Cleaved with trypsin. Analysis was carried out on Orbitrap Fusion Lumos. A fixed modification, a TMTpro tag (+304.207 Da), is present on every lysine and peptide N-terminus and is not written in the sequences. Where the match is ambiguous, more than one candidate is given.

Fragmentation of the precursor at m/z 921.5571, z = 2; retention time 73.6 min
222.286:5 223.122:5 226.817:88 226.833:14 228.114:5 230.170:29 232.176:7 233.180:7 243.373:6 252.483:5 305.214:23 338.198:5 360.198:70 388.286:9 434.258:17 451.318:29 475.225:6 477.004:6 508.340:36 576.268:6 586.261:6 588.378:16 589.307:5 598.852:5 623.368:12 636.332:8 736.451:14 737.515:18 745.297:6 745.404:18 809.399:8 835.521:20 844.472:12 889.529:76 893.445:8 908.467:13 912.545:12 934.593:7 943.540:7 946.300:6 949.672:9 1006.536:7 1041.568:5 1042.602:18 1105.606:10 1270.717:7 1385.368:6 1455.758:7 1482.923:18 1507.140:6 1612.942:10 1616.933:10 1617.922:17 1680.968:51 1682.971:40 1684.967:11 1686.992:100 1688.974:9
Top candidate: KVLGFITDAGGR (high, 99%)
Modified residues: only the fixed ones
Chemical formula: C71[13C]14H142N18[15N]4O22
Precursor mass error: -1.3 ppm
Matched intensity: 19%
Bonds covered: 6 of 11
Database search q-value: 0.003
Order taken from the database: G4-I6, A9-R12
Annotation: 305.214 is intact tag, 360.198 is y4, 475.225 is y5, 576.268 is y6, 737.515 is b1, 893.445 is y9, 912.545 is prec-H2O++, 949.672 is b3, 1006.536 is y10, 1105.606 is y11, 1482.923 is b8